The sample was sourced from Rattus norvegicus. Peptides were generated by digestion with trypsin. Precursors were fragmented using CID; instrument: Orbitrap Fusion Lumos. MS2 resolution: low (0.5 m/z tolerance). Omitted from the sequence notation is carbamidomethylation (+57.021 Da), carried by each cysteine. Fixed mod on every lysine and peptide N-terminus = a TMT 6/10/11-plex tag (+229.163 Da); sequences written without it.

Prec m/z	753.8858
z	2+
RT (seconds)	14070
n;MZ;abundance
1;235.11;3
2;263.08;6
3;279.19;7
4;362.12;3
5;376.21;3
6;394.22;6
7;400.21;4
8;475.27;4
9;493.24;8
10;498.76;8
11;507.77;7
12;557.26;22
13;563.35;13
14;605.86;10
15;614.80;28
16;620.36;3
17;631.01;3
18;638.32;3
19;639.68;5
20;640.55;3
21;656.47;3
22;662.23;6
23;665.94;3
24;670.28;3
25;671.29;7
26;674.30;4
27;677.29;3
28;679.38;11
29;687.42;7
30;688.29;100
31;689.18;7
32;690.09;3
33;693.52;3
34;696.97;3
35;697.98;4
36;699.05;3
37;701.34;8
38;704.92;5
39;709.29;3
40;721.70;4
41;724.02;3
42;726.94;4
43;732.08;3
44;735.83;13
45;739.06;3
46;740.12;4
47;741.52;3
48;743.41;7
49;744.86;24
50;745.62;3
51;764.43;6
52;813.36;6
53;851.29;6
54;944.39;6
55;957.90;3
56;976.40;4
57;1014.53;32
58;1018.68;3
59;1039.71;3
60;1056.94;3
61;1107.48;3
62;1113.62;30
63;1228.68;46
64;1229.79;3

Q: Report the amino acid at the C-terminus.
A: L/I, leucine or isoleucine.

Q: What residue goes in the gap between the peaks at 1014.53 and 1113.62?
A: The peaks are 99.09 apart, matching valine (V) with residue mass 99.07.

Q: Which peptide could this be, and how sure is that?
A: GLYGGSSYVDFL - confident, 99%

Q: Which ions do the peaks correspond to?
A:
279.19  y2
394.22  y3
493.24  y4
656.47  y5
743.41  y6
944.39  y9
1107.48  y10
400.21  b2
563.35  b3
620.36  b4
764.43  b6
1014.53  b8
1113.62  b9
1228.68  b10
376.21  y3-H2O
475.27  y4-H2O
638.32  y5-H2O
744.86  precursor-H2O++
1229.79  b10 13C

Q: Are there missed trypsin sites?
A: None present.

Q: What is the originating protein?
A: SEC24 homolog D, COPII coat complex component (ENSRNOG00000070921, A0A8I6AII2), residues 1029 to 1040 (not unique: other genes encoding it, 2).

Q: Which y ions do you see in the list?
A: y2, y3, y4, y5, y6, y9 and y10.

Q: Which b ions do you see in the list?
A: b2, b3, b4, b6, b8, b9 and b10.